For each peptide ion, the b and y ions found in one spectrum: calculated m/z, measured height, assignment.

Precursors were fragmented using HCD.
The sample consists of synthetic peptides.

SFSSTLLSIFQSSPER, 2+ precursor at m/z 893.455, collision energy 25
m/z 175.119: 3 y1
m/z 235.108: 9 b2
m/z 322.140: 6 b3
m/z 401.214: 25 y3
m/z 409.172: 1 b4
m/z 488.246: 24 y4
m/z 510.219: 4 b5
m/z 575.278: 25 y5
m/z 623.304: 13 b6
m/z 703.337: 22 y6
m/z 736.388: 11 b7
m/z 776.404: 3 y14^2+
m/z 823.420: 6 b8
m/z 850.405: 72 y7
m/z 936.504: 3 b9
m/z 963.489: 32 y8
m/z 1050.521: 100 y9
m/z 1083.572: 3 b10
m/z 1163.605: 65 y10
m/z 1211.631: 2 b11
m/z 1276.690: 23 y11
m/z 1298.663: 2 b12
m/z 1377.737: 9 y12
m/z 1464.769: 4 y13
m/z 1551.801: 6 y14

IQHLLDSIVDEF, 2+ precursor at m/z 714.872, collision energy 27
m/z 166.086: 67 y1
m/z 295.129: 22 y2
m/z 410.156: 45 y3
m/z 460.764: 30 b8^2+
m/z 492.293: 48 b4
m/z 567.811: 100 b10^2+
m/z 605.377: 45 b5
m/z 632.333: 28 b11^2+
m/z 720.404: 32 b6
m/z 807.436: 65 b7
m/z 920.520: 99 b8
m/z 1019.588: 90 b9
m/z 1134.615: 78 b10
m/z 1263.658: 40 b11

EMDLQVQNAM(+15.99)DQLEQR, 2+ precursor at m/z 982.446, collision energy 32
m/z 175.119: 31 y1
m/z 261.090: 13 b2
m/z 303.178: 66 y2
m/z 376.117: 79 b3
m/z 432.220: 50 y3
m/z 489.201: 29 b4
m/z 545.304: 31 y4
m/z 617.260: 32 b5
m/z 673.363: 54 y5
m/z 716.328: 22 b6
m/z 788.390: 41 y6
m/z 844.387: 7 b7
m/z 935.425: 31 y7
m/z 1006.462: 41 y8
m/z 1029.467: 5 b9
m/z 1120.505: 81 y9
m/z 1248.564: 100 y10
m/z 1347.632: 82 y11
m/z 1475.691: 22 y12

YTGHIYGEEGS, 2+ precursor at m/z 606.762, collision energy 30
m/z 106.050: 100 y1
m/z 163.071: 92 y2
m/z 265.118: 65 b2
m/z 292.114: 14 y3
m/z 459.199: 48 b4
m/z 461.209: 14 b8^2+
m/z 525.730: 13 b9^2+
m/z 572.283: 84 b5
m/z 641.241: 6 y6
m/z 735.346: 47 b6
m/z 792.367: 26 b7
m/z 921.410: 86 b8
m/z 948.406: 9 y9
m/z 1050.453: 45 b9
m/z 1107.474: 12 b10

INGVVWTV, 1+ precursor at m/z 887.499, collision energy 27
m/z 219.134: 17 y2
m/z 228.134: 12 b2
m/z 285.156: 49 b3
m/z 384.224: 100 b4
m/z 405.213: 49 y3
m/z 483.293: 82 b5
m/z 504.282: 22 y4
m/z 669.372: 67 b6
m/z 770.420: 51 b7

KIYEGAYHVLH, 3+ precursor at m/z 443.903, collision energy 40
m/z 156.077: 100 y1
m/z 242.186: 3 b2
m/z 253.148: 22 y4^2+
m/z 269.161: 40 y2
m/z 334.679: 7 y5^2+
m/z 368.229: 20 y3
m/z 370.198: 2 y6^2+
m/z 398.709: 5 y7^2+
m/z 405.250: 2 b3
m/z 463.230: 2 y8^2+
m/z 481.740: 1 b8^2+
m/z 505.288: 17 y4
m/z 591.314: 2 b5
m/z 662.351: 2 b6
m/z 668.352: 5 y5
m/z 739.389: 2 y6
m/z 796.410: 9 y7
m/z 825.414: 2 b7
m/z 925.453: 4 y8
m/z 1088.516: 1 y9

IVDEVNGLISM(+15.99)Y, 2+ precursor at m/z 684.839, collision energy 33
m/z 182.081: 84 y1
m/z 213.160: 45 b2
m/z 328.187: 40 b3
m/z 329.117: 100 y2
m/z 416.149: 99 y3
m/z 457.229: 60 b4
m/z 529.233: 20 y4
m/z 556.298: 30 b5
m/z 727.362: 47 b7
m/z 840.446: 30 b8

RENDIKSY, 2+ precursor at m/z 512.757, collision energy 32
m/z 182.081: 18 y1
m/z 269.113: 28 y2
m/z 397.208: 7 y3
m/z 400.194: 3 b3
m/z 422.220: 30 b7^2+
m/z 510.292: 5 y4
m/z 515.221: 100 b4
m/z 628.305: 54 b5
m/z 739.362: 7 y6
m/z 756.400: 48 b6

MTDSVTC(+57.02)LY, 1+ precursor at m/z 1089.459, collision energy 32
m/z 182.081: 16 y1
m/z 233.095: 78 b2
m/z 295.165: 32 y2
m/z 435.154: 100 b4
m/z 455.196: 25 y3
m/z 534.223: 29 b5
m/z 556.244: 11 y4
m/z 635.271: 22 b6
m/z 795.301: 6 b7
m/z 908.385: 5 b8

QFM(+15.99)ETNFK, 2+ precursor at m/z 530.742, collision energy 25
m/z 147.113: 21 y1
m/z 276.134: 14 b2
m/z 294.181: 29 y2
m/z 393.179: 55 y6^2+
m/z 408.224: 28 y3
m/z 423.170: 3 b3
m/z 466.713: 17 y7^2+
m/z 509.272: 70 y4
m/z 638.314: 100 y5
m/z 785.350: 55 y6
m/z 932.418: 11 y7

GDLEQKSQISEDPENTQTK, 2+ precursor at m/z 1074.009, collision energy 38
m/z 147.113: 6 y1
m/z 248.160: 16 y2
m/z 286.140: 26 b3
m/z 376.219: 9 y3
m/z 415.182: 23 b4
m/z 477.267: 18 y4
m/z 543.241: 12 b5
m/z 591.310: 21 y5
m/z 720.352: 4 y6
m/z 758.368: 13 b7
m/z 802.892: 2 y14^2+
m/z 817.405: 100 y7
m/z 886.427: 11 b8
m/z 932.432: 9 y8
m/z 999.511: 8 b9
m/z 1061.475: 4 y9
m/z 1148.507: 17 y10
m/z 1261.591: 6 y11
m/z 1330.612: 6 b12
m/z 1476.681: 5 y13

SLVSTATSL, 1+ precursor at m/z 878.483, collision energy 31
m/z 201.123: 100 b2
m/z 219.134: 25 y2
m/z 300.192: 92 b3
m/z 320.182: 28 y3
m/z 387.224: 28 b4
m/z 391.219: 6 y4
m/z 488.271: 11 b5
m/z 492.266: 11 y5
m/z 559.309: 21 b6
m/z 579.298: 10 y6
m/z 660.356: 21 b7
m/z 678.367: 4 y7

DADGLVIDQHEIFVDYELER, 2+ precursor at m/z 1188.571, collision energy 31
m/z 175.119: 46 y1
m/z 187.071: 21 b2
m/z 359.120: 60 b4
m/z 417.246: 33 y3
m/z 472.204: 100 b5
m/z 546.288: 11 y4
m/z 571.272: 60 b6
m/z 684.356: 18 b7
m/z 709.352: 100 y5
m/z 789.383: 13 y12^2+
m/z 824.378: 35 y6
m/z 1038.026: 17 y17^2+
m/z 1064.501: 14 b10
m/z 1070.515: 72 y8
m/z 1183.599: 39 y9
m/z 1193.543: 18 b11
m/z 1312.642: 26 y10
m/z 1449.701: 29 y11
m/z 1805.870: 17 y14